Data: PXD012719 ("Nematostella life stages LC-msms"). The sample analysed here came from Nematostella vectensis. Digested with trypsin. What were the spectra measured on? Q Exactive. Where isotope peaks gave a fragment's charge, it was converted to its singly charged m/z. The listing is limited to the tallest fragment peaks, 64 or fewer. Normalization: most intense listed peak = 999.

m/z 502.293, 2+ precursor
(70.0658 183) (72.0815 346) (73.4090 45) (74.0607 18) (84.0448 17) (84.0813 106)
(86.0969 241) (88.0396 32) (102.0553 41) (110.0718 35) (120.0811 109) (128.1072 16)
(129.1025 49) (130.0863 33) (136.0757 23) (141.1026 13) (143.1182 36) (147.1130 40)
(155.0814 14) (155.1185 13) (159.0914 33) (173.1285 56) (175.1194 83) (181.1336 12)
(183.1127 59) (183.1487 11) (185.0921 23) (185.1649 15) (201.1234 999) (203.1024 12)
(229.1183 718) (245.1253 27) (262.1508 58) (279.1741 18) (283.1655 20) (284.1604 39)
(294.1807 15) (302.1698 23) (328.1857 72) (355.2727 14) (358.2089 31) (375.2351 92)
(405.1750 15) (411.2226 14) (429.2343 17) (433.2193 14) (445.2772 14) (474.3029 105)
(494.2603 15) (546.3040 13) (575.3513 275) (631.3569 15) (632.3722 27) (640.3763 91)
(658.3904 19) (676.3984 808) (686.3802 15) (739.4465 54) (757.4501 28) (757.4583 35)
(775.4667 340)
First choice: DLVTTVLSR [0.99]
Mods: none; Protein match: AP complex subunit sigma (NEMVEDRAFT_v1g92832, A7RTE2)
Peak labels:
ion	m/z
y1	175.1194
y2	262.1508
y3	375.2351
y4	474.3029
y5	575.3513
y6	676.3984
y7	775.4667
b2	229.1183
b3	328.1857
b4	429.2343
y2-NH3	245.1253
y3-NH3	358.2089
y5-H2O++	279.1741
y6-H2O	658.3904
y7-H2O	757.4583
b4-H2O	411.2226
a1	88.0396
a2	201.1234
TT-H2O internal	185.0921
TT internal	203.1024
VTT-H2O internal	284.1604
VTT internal	302.1698
imm V	72.0815
imm T	74.0607
imm L/I	86.0969